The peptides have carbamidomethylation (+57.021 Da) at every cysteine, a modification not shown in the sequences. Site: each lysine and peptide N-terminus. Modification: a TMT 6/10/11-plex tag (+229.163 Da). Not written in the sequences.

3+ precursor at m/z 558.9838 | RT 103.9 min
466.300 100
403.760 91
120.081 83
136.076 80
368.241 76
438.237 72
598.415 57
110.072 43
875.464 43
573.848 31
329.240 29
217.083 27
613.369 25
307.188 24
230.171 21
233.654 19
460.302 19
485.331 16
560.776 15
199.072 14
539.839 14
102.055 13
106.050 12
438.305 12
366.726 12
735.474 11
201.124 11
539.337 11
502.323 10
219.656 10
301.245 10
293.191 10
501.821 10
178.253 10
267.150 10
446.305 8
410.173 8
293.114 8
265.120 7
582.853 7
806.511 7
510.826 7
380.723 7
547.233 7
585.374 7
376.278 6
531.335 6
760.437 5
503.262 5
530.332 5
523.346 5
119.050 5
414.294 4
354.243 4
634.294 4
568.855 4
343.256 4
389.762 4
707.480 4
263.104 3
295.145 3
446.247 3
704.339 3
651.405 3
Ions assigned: 403.760: b6++; 136.076: Y immonium; 368.241: b5++; 598.415: b4; 110.072: H immonium; 573.848: b10-H2O++; 217.083: y2-H2O; 230.171: cleaved tag; 460.302: b7++; 485.331: b3; 539.839: b9++ isotope; 102.055: E immonium; 106.050: y1; 735.474: b5; 201.124: internal-SI; 539.337: b9++; 502.323: b8-H2O++ isotope; 501.821: b8-H2O++; 293.114: internal-YE; 265.120: internal-YE-CO; 582.853: b10++; 806.511: b6; 510.826: b8++; 530.332: b9-H2O++; 414.294: b2; 343.256: b1; 707.480: a5
Peptide candidates:
1) LAALHAITGSIYES: confident
Modifications: only the fixed ones; Elemental formula: C73[13C]4H124N17[15N]O23; Calculated monoisotopic mass: 1673.9191 Da; Organism: Desulfitobacterium hafniense; Neutral mass: 1673.930 Da; Residues whose order the peaks leave open: I11-E13

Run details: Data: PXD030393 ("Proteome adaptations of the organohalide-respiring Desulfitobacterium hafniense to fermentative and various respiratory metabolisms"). Taxon: Desulfitobacterium hafniense DCB-2. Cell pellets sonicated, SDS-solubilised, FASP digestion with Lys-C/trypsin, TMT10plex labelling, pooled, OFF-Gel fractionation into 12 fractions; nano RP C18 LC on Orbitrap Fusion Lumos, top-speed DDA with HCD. The sample: strain: DCB-2; material: cells; extract: OFF-Gel peptide fraction; fraction: 05. Enzymatic digestion was performed using trypsin. Tandem mass spectra were obtained on Orbitrap Fusion Lumos by means of HCD fragmentation.